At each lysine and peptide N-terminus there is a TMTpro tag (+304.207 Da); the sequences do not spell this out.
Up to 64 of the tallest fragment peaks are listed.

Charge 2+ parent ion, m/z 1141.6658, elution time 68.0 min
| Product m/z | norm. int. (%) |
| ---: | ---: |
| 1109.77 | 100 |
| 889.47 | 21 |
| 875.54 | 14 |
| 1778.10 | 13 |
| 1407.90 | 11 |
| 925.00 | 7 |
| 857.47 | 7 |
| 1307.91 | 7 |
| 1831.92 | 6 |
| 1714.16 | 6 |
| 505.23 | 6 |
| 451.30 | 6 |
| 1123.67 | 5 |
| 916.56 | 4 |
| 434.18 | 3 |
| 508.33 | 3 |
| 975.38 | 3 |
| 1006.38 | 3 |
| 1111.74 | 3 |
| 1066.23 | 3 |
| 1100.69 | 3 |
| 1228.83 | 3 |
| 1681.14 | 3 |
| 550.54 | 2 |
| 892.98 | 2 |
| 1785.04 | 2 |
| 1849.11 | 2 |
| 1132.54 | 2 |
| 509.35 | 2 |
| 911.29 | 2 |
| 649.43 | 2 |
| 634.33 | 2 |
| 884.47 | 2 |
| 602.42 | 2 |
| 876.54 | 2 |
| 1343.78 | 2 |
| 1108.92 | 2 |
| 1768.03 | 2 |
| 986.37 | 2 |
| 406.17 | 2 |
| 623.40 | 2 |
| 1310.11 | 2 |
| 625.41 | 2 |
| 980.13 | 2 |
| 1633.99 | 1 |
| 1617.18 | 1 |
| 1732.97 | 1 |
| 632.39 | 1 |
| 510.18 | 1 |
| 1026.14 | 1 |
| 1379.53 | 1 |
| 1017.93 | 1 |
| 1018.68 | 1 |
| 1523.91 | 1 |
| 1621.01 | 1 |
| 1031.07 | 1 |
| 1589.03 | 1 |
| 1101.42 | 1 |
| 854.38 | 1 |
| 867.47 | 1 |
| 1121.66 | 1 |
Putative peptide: EAPPM[Oxidation]EKPEVVK 99%
Backbone bonds with an ion: 8 of 11
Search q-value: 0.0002
Taxon: Mus musculus
Observed mass: 2281.317 Da
Fragment annotation:
b1	434.18
y1	451.30
b2	505.23
y2	550.54
b3	602.42
y3	649.43
y5-H2O	857.47
y5	875.54
y5+i	876.54
y10^2	889.47
y11^2	925.00
b6	975.38
y6	1307.91
b7	1407.90
y9	1681.14
b10	1732.97
y10	1778.10
b11	1831.92
y11	1849.11

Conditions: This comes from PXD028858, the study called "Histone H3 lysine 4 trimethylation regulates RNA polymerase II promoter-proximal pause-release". The sample analysed here came from Mus musculus. Experimental condition: strain: E14 embryonic stem cells, DPY30-mAID; material: cells; extract: immunoprecipitate; mixed conditions: vehicle (DMSO) 0 h and auxin 8 h; anti-RNA polymerase II and IgG control pull-downs. Digestion protease: trypsin. These are CID spectra acquired on Orbitrap Fusion Lumos. Expect fragment mass errors of up to 0.5 m/z.